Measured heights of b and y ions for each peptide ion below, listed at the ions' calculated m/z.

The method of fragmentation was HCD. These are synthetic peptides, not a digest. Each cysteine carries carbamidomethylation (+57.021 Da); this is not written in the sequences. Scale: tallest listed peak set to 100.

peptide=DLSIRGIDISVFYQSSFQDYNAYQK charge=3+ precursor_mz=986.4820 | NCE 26
147.113 32 <y1>,
275.171 15 <y2>,
438.235 44 <y3>,
509.272 18 <y4>,
623.315 35 <y5>,
658.864 18 <b12²⁺>,
755.441 24 <b7>,
786.378 17 <y6>,
870.468 23 <b8>,
901.405 46 <y7>,
983.552 29 <b9>,
1029.464 53 <y8>,
1070.584 40 <b10>,
1169.652 100 <b11>,
1176.532 51 <y9>,
1225.087 16 <b21²⁺>,
1263.564 69 <y10>,
1316.721 83 <b12>,
1321.648 18 <y22²⁺>,
1350.596 73 <y11>,
1478.655 17 <y12>,
1479.784 34 <b13>,
1694.875 20 <b15>

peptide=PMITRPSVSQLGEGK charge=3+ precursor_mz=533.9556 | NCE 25
147.113 2 <y1>,
204.134 9 <y2>,
229.101 16 <b2>,
300.170 2 <b5²⁺>,
316.174 1 <y6²⁺>,
333.177 1 <y3>,
342.185 3 <b3>,
359.690 1 <y7²⁺>,
390.198 3 <y4>,
392.213 1 <b7²⁺>,
441.747 1 <b8²⁺>,
443.232 1 <b4>,
485.263 1 <b9²⁺>,
501.267 1 <y10²⁺>,
503.282 3 <y5>,
549.292 4 <b10²⁺>,
579.317 2 <y11²⁺>,
599.333 1 <b5>,
605.834 2 <b11²⁺>,
629.841 21 <y12²⁺>,
631.341 1 <y6>,
634.345 2 <b12²⁺>,
686.383 100 <y13²⁺>,
698.866 4 <b13²⁺>,
718.373 2 <y7>,
727.377 1 <b14²⁺>,
751.903 56 <y14²⁺>,
783.418 1 <b7>,
817.441 1 <y8>,
882.487 1 <b8>,
904.473 1 <y9>,
969.519 1 <b9>,
1001.526 2 <y10>,
1097.577 1 <b10>

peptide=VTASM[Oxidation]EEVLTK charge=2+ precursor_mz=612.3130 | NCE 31
147.113 23 <y1>,
201.123 58 <b2>,
248.160 35 <y2>,
359.193 1 <b4>,
361.245 30 <y3>,
433.220 14 <y7²⁺>,
460.313 20 <y4>,
476.736 40 <y8²⁺>,
512.255 14 <y9²⁺>,
562.779 19 <y10²⁺>,
589.356 17 <y5>,
635.271 2 <b6>,
718.398 40 <y6>,
764.313 7 <b7>,
865.434 29 <y7>,
952.466 82 <y8>,
1023.503 100 <y9>,
1124.550 27 <y10>

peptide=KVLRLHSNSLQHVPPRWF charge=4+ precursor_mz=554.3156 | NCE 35
166.086 17 <y1>,
228.171 1 <b2>,
341.255 1 <b3>,
345.873 1 <b9³⁺>,
351.690 26 <y5²⁺>,
374.253 3 <b6²⁺>,
383.568 1 <b10³⁺>,
417.769 1 <b7²⁺>,
426.254 1 <b11³⁺>,
469.753 1 <y7²⁺>,
471.941 6 <b12³⁺>,
474.791 3 <b8²⁺>,
497.356 1 <b4>,
504.963 1 <b13³⁺>,
508.267 6 <y3>,
518.307 12 <b9²⁺>,
574.849 20 <b10²⁺>,
590.325 1 <y9²⁺>,
605.319 15 <y4>,
610.440 1 <b5>,
638.878 49 <b11²⁺>,
663.031 2 <y16³⁺>,
690.862 1 <y11²⁺>,
696.053 2 <y17³⁺>,
702.372 100 <y5>,
707.407 9 <b12²⁺>,
747.499 2 <b6>,
756.942 1 <b13²⁺>,
801.441 7 <y6>,
938.500 3 <y7>,
1066.558 1 <y8>,
1148.690 4 <b10>,
1276.748 2 <b11>

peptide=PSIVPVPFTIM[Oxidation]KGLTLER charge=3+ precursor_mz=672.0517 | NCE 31
175.119 8 <y1>,
185.092 29 <b2>,
298.176 54 <b3>,
397.245 17 <b4>,
482.268 1 <y8²⁺>,
494.297 2 <b5>,
518.293 4 <y4>,
589.334 5 <y10²⁺>,
593.366 4 <b6>,
631.377 3 <y5>,
662.868 5 <y11²⁺>,
688.399 19 <y6>,
711.395 100 <y12²⁺>,
760.929 6 <y13²⁺>,
809.455 48 <y14²⁺>,
816.494 9 <y7>,
858.990 14 <y15²⁺>,
915.531 3 <y16²⁺>,
959.048 2 <y17²⁺>,
963.529 10 <y8>,
1076.613 4 <y9>,
1177.661 3 <y10>,
1324.729 2 <y11>,
1421.782 12 <y12>

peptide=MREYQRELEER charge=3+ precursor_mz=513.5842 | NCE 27
175.119 19 <y1>,
288.149 2 <b2>,
304.162 53 <y2>,
354.660 2 <b5²⁺>,
416.220 2 <y6²⁺>,
417.191 4 <b3>,
432.711 8 <b6²⁺>,
433.204 9 <y3>,
497.232 8 <b7²⁺>,
546.288 7 <y4>,
553.774 6 <b8²⁺>,
561.781 10 <y8²⁺>,
580.255 3 <b4>,
618.296 100 <b9²⁺>,
626.302 18 <y9²⁺>,
675.331 10 <y5>,
682.817 36 <b10²⁺>

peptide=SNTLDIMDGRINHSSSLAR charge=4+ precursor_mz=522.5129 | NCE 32
175.119 15 <y1>,
202.082 45 <b2>,
246.156 2 <y2>,
303.130 15 <b3>,
359.240 2 <y3>,
379.201 8 <y7²⁺>,
399.886 23 <y11³⁺>,
438.229 2 <y12³⁺>,
446.272 11 <y4>,
481.909 10 <y13³⁺>,
519.604 20 <y14³⁺>,
533.304 30 <y5>,
557.946 28 <y15³⁺>,
595.641 9 <y16³⁺>,
599.326 57 <y11²⁺>,
620.336 29 <y6>,
629.323 7 <y17³⁺>,
656.839 62 <y12²⁺>,
722.360 100 <y13²⁺>,
757.395 3 <y7>,
778.902 40 <y14²⁺>,
836.415 95 <y15²⁺>